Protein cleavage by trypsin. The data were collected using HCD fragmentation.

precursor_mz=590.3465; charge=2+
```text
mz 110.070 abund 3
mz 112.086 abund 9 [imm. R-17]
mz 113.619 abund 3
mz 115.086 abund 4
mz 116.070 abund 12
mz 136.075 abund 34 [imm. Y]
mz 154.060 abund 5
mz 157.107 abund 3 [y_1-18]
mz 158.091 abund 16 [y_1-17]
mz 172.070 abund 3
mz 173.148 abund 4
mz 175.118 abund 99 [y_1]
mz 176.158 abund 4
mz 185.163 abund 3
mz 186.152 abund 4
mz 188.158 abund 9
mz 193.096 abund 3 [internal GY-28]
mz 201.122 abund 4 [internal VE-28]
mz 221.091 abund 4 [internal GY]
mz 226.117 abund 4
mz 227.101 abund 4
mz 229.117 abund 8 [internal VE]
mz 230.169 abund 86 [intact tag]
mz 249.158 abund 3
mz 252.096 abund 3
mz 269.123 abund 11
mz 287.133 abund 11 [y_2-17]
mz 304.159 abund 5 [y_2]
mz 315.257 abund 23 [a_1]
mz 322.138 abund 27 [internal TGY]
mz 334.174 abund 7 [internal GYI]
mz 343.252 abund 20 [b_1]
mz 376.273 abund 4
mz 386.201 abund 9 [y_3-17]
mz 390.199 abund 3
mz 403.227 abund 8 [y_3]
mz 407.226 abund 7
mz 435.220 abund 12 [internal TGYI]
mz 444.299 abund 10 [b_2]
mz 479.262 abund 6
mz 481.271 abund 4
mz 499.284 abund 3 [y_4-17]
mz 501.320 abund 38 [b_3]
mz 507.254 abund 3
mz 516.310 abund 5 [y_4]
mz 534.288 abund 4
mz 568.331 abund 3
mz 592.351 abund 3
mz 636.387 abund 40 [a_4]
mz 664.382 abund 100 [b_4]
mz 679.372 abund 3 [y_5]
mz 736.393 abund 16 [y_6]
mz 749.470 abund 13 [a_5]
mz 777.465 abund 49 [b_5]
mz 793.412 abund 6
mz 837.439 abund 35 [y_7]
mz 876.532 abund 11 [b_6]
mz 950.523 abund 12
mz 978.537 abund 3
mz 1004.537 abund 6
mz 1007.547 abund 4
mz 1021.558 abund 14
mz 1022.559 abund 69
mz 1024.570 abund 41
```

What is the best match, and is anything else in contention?
[TMT6plex]-ITGYIVER (high, 99%)

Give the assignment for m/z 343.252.
m/z 343.252 is b_1: the first residue (I), charge 1+.